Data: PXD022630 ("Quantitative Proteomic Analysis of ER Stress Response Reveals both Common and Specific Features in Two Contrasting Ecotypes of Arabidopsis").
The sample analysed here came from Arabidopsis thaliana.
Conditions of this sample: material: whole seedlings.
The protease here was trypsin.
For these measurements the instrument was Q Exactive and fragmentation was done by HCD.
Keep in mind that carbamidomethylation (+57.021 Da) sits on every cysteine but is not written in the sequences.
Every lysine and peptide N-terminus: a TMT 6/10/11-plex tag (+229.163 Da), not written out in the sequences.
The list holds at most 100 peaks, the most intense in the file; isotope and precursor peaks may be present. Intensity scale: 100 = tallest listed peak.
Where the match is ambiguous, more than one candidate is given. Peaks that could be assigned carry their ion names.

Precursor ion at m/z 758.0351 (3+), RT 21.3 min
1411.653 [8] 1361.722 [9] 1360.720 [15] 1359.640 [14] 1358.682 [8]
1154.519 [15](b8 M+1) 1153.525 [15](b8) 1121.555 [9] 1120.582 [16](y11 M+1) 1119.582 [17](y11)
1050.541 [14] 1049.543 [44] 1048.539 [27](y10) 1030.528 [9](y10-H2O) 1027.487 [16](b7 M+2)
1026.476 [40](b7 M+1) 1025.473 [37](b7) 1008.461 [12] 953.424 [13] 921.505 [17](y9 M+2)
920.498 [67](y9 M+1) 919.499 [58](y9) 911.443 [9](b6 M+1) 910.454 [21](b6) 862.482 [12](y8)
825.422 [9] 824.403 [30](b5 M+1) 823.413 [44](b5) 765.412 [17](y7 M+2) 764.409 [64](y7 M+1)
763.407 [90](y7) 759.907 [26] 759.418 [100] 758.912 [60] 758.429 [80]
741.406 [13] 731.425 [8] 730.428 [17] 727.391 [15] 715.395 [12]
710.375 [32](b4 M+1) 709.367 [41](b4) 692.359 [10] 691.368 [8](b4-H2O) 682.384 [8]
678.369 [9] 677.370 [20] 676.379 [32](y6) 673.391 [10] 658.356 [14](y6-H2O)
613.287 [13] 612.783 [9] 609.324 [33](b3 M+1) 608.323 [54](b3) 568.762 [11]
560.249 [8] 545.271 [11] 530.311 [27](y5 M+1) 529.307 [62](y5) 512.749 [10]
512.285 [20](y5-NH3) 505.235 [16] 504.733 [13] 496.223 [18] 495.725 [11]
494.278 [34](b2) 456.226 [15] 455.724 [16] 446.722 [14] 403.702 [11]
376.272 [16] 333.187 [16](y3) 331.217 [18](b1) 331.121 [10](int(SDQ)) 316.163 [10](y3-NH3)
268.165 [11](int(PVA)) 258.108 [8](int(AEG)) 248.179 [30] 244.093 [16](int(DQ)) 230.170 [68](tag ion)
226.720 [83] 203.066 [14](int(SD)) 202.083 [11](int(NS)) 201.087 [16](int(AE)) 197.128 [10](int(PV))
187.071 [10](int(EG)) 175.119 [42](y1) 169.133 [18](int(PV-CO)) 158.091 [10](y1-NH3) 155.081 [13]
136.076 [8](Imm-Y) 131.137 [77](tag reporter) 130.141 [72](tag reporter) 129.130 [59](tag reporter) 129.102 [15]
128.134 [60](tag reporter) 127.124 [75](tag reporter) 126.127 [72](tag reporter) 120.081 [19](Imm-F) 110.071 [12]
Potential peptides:
  TYNTNSDQAEGVSFPVASR (very high, 99%)
Molecular formula: C94[13C]4H151N26[15N]O35 | Calculated mass: 2271.0970 Da | Backbone bonds with an ion: 16 of 18 | Observed mass: 2271.083 Da | Order not shown by the fragments: P15-V16, A17-S18